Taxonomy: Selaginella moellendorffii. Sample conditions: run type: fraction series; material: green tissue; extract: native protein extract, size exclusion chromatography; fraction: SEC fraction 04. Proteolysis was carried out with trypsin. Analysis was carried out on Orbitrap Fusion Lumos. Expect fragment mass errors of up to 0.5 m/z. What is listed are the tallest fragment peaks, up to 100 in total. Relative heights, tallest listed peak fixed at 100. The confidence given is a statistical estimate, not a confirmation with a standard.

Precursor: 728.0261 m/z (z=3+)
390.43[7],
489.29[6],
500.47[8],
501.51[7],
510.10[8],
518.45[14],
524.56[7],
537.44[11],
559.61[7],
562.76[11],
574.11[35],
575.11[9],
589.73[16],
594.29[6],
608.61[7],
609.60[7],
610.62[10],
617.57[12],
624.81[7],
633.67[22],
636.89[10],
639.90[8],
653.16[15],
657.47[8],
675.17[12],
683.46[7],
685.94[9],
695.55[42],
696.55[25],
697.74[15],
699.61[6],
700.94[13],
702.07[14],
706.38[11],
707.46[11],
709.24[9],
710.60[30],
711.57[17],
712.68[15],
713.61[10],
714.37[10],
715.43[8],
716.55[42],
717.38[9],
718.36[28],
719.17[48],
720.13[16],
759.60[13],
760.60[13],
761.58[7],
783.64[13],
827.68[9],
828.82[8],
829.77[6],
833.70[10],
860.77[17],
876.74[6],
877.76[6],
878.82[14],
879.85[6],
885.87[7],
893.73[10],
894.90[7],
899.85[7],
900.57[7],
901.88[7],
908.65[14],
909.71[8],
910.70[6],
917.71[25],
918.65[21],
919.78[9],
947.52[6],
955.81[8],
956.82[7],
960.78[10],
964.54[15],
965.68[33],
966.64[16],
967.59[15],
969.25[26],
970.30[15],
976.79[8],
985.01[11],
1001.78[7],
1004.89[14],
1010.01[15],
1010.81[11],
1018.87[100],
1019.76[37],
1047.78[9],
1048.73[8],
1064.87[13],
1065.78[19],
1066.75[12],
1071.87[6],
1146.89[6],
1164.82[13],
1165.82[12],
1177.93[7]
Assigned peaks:
  1018.87 b20++ or y10
  719.17 b14++
  574.11 b11-H2O++
  969.25 b19++
  917.71 y9
  633.67 b12++
  1065.78 b10
  860.77 y8
  964.54 b9
  518.45 y5
  783.64 b15++
  1164.82 b11
  1066.75 b10 isotope
  617.57 y6
  893.73 b8
  500.47 b5-NH3 or y5-H2O
  510.10 y10++
  1001.78 y10-NH3
  524.56 b10-H2O++
  559.61 y11++
Best candidate: VDTNSNVYATVTGNEVSQGVK
Est. probability: 0.99
Precursor mass error: +0.7 ppm | Intensity explained: 30% | Bonds covered: 10 of 20 | Protein: Uncharacterized protein (SELMODRAFT_156847, D8SN26) | Precursor neutral mass: 2181.056 Da | Order taken from the database: V1-Y8, S17-G19, V20-K21